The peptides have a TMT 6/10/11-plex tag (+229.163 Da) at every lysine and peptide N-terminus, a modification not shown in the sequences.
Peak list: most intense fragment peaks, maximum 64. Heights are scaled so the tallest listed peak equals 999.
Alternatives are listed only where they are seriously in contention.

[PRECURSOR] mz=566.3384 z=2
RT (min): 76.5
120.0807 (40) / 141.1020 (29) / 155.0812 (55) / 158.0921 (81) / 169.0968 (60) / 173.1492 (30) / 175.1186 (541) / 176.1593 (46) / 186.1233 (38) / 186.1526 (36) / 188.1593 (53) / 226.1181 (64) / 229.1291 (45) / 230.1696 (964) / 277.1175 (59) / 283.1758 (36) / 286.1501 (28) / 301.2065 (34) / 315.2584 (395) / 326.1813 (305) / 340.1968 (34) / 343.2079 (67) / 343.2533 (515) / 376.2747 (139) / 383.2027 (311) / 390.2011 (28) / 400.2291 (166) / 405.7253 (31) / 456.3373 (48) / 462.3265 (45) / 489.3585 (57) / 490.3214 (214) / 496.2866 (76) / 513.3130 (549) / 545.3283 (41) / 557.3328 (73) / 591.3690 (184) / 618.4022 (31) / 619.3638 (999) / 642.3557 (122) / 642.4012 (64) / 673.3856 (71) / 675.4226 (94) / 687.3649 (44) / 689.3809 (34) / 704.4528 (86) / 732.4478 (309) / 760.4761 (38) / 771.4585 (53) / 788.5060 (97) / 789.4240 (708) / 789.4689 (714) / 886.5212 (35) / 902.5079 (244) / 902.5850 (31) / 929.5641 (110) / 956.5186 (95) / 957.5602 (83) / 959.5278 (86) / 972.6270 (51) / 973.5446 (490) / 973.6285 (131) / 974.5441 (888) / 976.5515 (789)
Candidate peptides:
  IFEIGPAR 0.99
Modifications: only the fixed ones | Calculated mass: 1130.6651 Da | Error: -2.5 ppm | Bonds covered: 7 of 7 | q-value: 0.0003 | From protein: Actin-related protein 1 (Arp1, P45889) | Position in protein: 248-255 | Measured neutral mass: 1130.662 Da | Residues whose order the peaks leave open: none
Explained peaks: F immonium (120.08), internal PA-CO (141.10), internal GP (155.08), y1-NH3 (158.09), internal PA (169.10), y1 (175.12), internal GPA (226.12), y2-NH3 (229.13), tag ion (230.17), internal FE (277.12), a1 (315.26), y3-NH3 (326.18), y3 (343.21), b1 (343.25), y4-NH3 (383.20), internal FEI (390.20), y4 (400.23), a2 (462.33), b2 (490.32), y5-NH3 (496.29), y5 (513.31), prec-H2O++ (557.33), a3 (591.37), b3 (619.36), y6 (642.36), a4 (704.45), b4 (732.45), b5-H2O (771.46), y7 (789.42), b5 (789.47), b6 (886.52), a7 (929.56), b7 (957.56)

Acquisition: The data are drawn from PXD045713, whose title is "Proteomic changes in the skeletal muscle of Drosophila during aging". The sample material stems from Drosophila melanogaster. Experimental condition: run type: fraction series; strain: w1118; material: thorax (skeletal muscle), male; mixed conditions: age 1 week and 8 weeks; fraction: 4. Protein cleavage by trypsin. Recorded with HCD fragmentation (instrument: Orbitrap Fusion).